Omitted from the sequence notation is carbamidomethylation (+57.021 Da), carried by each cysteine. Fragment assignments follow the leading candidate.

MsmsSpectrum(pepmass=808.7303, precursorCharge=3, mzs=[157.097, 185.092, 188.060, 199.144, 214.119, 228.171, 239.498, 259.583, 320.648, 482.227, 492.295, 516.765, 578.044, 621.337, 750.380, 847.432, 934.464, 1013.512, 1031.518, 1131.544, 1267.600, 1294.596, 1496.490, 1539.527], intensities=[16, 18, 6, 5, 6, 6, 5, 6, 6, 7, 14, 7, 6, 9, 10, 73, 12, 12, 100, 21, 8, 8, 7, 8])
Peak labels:
mz,ion
1031.52,y9
847.43,y7
1131.54,b10
185.09,internal PS
157.10,internal PS-28
492.30,y4
934.46,y8
1013.51,y9-18
750.38,y6
621.34,y5
1294.60,b11
228.17,b2
214.12,internal NV
Call: VKLSEMNVDDYVPSPEEVRAF 90%
PTMs: none | Formula: C107H166N26O36S | Theoretical neutral mass: 2423.1679 Da | Error: +0.5 ppm | Explained intensity: 81% | Protein match: Nucleoporin SEH1 (npp-18, O45933) | Position in protein: 325-345 | Measured neutral mass: 2423.169 Da | Order not fixed by the main ion series: V1-K2, L3-D10, V18-F21

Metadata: Sample species: Caenorhabditis elegans. Conditions of this sample: strain: syp-4::ha(ie29); gfp::cosa-1(meIs8); genotype: HA-tagged SYP-4, GFP-tagged COSA-1; material: meiotic nuclei from germline; time: young adult (48 hours after L1); medium: peptone-enriched nematode growth medium with E. coli OP50; treatment: bait: anti-HA antibody (SYP-4::HA); extract: anti-HA immunoprecipitation, in-gel digestion. The protease used was chymotrypsin.